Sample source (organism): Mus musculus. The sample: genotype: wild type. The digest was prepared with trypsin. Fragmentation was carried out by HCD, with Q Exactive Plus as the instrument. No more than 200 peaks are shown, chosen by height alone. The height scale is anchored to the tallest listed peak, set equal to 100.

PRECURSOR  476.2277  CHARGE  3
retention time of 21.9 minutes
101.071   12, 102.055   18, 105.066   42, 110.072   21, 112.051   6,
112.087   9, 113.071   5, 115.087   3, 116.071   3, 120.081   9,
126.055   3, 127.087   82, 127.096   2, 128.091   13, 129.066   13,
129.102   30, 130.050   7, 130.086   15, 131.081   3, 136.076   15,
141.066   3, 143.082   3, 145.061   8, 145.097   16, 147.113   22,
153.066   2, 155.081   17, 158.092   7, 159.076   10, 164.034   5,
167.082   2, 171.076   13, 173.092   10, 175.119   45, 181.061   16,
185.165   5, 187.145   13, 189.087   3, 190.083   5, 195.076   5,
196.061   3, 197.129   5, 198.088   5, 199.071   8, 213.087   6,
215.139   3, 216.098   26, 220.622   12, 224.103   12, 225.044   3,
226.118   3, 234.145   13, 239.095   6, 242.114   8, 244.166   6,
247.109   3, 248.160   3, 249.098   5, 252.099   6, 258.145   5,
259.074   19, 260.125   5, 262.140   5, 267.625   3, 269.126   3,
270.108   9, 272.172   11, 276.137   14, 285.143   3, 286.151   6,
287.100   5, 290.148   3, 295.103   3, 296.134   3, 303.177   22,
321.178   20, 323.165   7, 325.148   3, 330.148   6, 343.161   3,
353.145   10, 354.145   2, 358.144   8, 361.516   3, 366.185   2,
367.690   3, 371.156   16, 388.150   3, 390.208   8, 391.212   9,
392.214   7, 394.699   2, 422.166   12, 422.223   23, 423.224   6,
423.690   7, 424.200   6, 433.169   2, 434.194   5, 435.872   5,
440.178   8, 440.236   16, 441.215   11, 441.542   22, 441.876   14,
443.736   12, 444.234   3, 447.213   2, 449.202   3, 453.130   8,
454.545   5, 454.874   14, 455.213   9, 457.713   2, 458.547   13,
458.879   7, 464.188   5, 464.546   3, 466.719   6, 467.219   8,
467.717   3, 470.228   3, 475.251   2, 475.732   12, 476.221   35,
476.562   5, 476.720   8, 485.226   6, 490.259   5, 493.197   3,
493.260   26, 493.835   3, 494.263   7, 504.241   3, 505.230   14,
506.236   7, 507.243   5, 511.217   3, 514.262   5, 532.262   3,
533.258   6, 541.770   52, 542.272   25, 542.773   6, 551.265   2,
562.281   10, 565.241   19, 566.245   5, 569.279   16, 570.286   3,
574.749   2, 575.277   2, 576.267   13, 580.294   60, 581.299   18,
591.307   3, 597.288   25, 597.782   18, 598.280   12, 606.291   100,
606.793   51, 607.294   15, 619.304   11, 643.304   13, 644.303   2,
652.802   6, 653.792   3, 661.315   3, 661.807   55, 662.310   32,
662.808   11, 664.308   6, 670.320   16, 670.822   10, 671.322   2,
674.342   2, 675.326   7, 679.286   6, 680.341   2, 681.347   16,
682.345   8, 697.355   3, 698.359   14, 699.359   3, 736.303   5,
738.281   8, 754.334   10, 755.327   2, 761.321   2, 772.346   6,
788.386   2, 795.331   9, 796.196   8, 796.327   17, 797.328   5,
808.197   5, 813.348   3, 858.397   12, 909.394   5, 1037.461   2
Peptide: SQELREDEHQR
Probability: 99%
Also possible: none found
Precursor mass error: +1.1 ppm
Share of listed intensity explained: 35%
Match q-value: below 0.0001
Observed mass: 1425.661 Da
Order not fixed by the main ion series: E6-D7
Labelled peaks: 606.291 [y9²⁺], 661.807 [y10-NH3²⁺], 541.770 [y8²⁺], 606.793 [y9²⁺ 13C], 175.119 [y1], 662.310 [y10-NH3²⁺ 13C], 216.098 [b2], 542.272 [y8²⁺ 13C], 422.223 [y3-H2O], 303.177 [y2], 110.072 [imm H], 102.055 [imm E], 796.327 [y6-NH3], 440.236 [y3], 670.320 [y10²⁺], 569.279 [y4], 607.294 [y9²⁺ 13C2], 276.137 [y4-H2O²⁺], 220.622 [y3²⁺], 101.071 [imm Q], 858.397 [b7], 662.808 [y10-NH3²⁺ 13C2], 670.822 [y10²⁺ 13C], 795.331 [y6-H2O], 112.087 [imm R-NH3], 199.071 [b2-NH3], 158.092 [y1-NH3], 485.226 [y7²⁺], 542.773 [y8²⁺ 13C2], 286.151 [y2-NH3], 533.258 [y8-NH3²⁺], 423.224 [y3-H2O 13C], 198.088 [b2-H2O], 514.262 [internal LRED], 797.328 [y6-NH3 13C], 661.315 [y10-H2O²⁺], 470.228 [precursor-H2O³⁺], 813.348 [y6], 285.143 [y4²⁺], 361.516 [y8³⁺], 570.286 [y4 13C], 671.322 [y10²⁺ 13C2], 447.213 [y10³⁺], 551.265 [y4-H2O]